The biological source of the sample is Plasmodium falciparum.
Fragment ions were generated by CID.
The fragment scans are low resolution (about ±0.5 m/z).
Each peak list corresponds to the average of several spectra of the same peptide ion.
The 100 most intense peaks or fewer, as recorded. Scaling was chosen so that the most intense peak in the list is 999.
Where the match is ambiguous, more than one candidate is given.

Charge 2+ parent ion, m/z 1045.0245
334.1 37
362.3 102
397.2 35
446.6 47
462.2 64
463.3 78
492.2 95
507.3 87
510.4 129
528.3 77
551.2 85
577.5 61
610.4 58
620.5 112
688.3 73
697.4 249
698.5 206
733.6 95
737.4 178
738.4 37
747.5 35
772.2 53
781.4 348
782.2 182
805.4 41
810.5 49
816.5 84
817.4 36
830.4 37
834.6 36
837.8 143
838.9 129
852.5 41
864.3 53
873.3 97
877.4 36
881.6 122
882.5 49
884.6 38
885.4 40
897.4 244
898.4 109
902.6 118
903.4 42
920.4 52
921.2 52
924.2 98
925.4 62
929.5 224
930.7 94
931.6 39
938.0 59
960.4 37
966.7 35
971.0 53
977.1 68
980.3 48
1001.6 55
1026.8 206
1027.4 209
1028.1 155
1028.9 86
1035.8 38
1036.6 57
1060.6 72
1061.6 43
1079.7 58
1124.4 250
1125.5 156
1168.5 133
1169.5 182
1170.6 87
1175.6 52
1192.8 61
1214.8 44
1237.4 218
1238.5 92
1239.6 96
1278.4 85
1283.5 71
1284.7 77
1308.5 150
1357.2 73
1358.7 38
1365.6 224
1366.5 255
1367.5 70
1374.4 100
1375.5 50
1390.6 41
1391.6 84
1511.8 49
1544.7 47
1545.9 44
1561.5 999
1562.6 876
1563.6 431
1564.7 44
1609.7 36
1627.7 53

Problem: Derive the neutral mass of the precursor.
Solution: Subtract 1.00728 from the m/z and multiply the result by 2: 2088.034 Da.

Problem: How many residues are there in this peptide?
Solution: The peptide has 20 residues.

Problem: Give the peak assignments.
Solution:
ion	m/z
y5	462.2
y7 +C(cam)D	737.4
y8 +C(cam)	897.4
y10 +IN	1124.4
y11 +L	1237.4
y12 +A	1308.5
y13 +G	1365.6
y15 +PV	1561.5
y16(2+) +L	837.8
y17(2+) +S	881.6
y18(2+) +L	938.0
b5	528.3
b8 +PVG	781.4
b9 +A	852.5
b12 +LIN	1192.8
b15 +C(cam)C(cam)D	1627.7
y15-17	1544.7
b4-18	397.2
b5-18	510.4
b9-18	834.6
b11-18	1060.6
b12-17	1175.6
b15-18	1609.7
y7 iso1	738.4
y8 iso1	898.4
b11-18 iso1	1061.6
y10 iso1	1125.5
y11 iso1	1238.5
y15-17 iso1	1545.9
y15 iso1	1562.6

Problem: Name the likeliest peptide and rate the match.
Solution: {"ITLSLPVGALINC(cam)C(cam)DNSGGK": 0.99}

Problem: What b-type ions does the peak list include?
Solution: b5, b8, b9, b12 and b15.